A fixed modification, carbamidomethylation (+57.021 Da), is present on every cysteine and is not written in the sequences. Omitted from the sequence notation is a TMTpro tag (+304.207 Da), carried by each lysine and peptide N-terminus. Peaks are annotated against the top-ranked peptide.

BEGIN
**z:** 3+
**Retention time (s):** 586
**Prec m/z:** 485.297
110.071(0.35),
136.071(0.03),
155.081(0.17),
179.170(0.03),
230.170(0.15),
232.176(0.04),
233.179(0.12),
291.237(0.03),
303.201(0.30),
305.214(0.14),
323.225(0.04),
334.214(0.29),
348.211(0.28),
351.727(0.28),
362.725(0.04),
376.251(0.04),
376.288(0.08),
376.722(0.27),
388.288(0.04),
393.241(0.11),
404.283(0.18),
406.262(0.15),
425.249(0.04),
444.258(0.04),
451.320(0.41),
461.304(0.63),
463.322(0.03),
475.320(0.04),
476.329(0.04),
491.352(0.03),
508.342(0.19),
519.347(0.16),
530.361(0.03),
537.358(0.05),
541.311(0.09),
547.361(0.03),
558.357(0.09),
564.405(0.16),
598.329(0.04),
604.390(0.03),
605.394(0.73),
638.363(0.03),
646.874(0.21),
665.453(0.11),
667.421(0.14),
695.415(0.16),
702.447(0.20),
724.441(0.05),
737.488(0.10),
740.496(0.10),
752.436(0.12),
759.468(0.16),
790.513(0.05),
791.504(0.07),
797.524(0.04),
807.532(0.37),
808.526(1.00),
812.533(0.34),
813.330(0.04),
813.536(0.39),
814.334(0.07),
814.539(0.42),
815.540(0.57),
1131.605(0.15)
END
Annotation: immonium H = 110.071; int(GP) = 155.081; y_3^2 = 303.201; whole tag = 305.214; b_4^2 = 348.211; y_4^2 = 351.727; a_1 = 376.288; b_5^2 = 376.722; b_1 = 404.283; b_6^2 = 425.249; y_1 = 451.320; b_2 = 461.304; y_2 = 508.342; a_3 = 530.361; b_3 = 558.357; y_3 = 605.394; a_4 = 667.421; b_4 = 695.415; y_4 = 702.447; a_5 = 724.441; b_5 = 752.436; y_5 = 759.468
Interpretation: VGPHGPPGK
Conf.: 99%
Modifications: only the fixed ones | Elemental formula: C54[13C]14H110N14[15N]4O16 | Monoisotopic mass: 1452.8698 Da | Intensity explained: 46% | Bonds covered: 8 of 8 | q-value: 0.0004 | Protein's organism: Mus musculus | Measured neutral mass: 1452.869 Da | Cleavage: one end was not made by the enzyme

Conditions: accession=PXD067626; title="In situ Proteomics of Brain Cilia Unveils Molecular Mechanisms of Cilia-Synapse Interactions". This sample is of Mus musculus origin. Recorded for this sample: extract: streptavidin-enriched biotinylated proteins; fraction: fraction 6. Peptides were generated by digestion with trypsin. Fragmentation used: HCD.